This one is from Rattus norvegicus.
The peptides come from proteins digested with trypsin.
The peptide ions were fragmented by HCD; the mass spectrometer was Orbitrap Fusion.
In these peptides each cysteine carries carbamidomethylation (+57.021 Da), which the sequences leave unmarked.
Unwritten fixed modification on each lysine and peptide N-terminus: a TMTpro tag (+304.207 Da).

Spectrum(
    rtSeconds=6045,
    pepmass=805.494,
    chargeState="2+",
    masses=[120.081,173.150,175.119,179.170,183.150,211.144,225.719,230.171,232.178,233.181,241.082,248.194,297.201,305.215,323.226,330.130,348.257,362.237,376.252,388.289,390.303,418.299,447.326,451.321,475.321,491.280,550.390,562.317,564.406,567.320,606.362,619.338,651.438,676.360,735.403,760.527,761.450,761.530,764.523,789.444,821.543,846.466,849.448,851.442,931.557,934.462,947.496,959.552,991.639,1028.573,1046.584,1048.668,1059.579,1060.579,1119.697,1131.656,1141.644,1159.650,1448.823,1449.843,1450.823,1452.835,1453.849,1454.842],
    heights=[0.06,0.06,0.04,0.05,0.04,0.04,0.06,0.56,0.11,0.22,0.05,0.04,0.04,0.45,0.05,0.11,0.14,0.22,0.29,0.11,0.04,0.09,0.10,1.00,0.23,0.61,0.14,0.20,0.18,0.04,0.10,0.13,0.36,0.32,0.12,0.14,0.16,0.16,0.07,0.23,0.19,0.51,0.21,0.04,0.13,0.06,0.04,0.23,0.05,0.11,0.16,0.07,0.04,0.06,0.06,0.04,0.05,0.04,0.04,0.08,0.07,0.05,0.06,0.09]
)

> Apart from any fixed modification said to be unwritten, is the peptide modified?
No reportable modification.

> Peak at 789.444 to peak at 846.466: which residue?
The difference is 57.022, which corresponds to glycine (G), residue mass 57.021.

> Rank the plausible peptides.
ADAGGLGISIK (prob. 0.99)

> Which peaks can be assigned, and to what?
{"305.22": "tag ion", "348.26": "a1+", "376.25": "b1+", "451.32": "y1+", "491.28": "b2+", "562.32": "b3+", "564.41": "y2+", "619.34": "b4+", "651.44": "y3+", "676.36": "b5+", "761.45": "a6+", "764.52": "y4+", "789.44": "b6+", "821.54": "y5+", "846.47": "b7+", "931.56": "a8+", "959.55": "b8+", "1028.57": "b9-H2O+", "1046.58": "b9+", "1048.67": "y8+"}

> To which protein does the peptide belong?
Alpha-1-syntrophin (Snta1, A0A8J8Y1B9), residues 87 to 97.

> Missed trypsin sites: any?
Zero.